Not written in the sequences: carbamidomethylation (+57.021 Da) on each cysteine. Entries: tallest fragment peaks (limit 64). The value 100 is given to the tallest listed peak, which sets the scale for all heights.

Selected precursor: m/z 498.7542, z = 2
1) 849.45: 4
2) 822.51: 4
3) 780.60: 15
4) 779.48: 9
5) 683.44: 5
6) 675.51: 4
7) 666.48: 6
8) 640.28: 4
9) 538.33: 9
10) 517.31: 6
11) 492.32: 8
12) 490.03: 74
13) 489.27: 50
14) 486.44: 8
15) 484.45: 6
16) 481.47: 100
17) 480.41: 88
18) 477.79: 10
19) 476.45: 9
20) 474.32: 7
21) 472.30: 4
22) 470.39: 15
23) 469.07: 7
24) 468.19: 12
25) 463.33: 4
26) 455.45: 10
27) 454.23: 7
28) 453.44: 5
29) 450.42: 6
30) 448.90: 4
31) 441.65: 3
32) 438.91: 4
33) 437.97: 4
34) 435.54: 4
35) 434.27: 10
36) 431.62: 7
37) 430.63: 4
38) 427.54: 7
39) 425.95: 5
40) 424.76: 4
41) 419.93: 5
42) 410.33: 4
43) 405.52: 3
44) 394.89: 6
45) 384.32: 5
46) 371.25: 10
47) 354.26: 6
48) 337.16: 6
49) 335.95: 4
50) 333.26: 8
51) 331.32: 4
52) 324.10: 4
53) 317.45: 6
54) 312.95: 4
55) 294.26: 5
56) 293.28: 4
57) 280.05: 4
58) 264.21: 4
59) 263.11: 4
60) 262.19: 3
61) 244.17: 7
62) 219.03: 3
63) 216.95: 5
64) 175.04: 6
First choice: TDNWWLR(+6)
Probability: 90%
Mods: a heavy SILAC label on R7
Chemical formula: C40[13C]6H63N13O12
Calculated monoisotopic mass: 995.4920 Da
Error: +1.8 ppm
Backbone bonds with an ion: 4 of 6
Taxon: Saccharomyces cerevisiae
Residues whose order the peaks leave open: T1-D2, L6-R7
Annotated peaks:
m/z 216.95: b2
m/z 294.26: y2
m/z 480.41: y3
m/z 490.03: p-H2O++
m/z 517.31: b4
m/z 666.48: y4
m/z 780.60: y5

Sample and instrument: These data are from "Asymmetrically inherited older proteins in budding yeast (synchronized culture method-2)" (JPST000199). The biological material was derived from Saccharomyces cerevisiae. The sample: run type: fraction series; material: daughter cells; time: one synchronized cell cycle from virgin G1 cells; fraction: 7. Proteolytic enzyme: trypsin. Which instrument? LTQ Orbitrap. The fragment scans are low resolution (about ±0.5 m/z).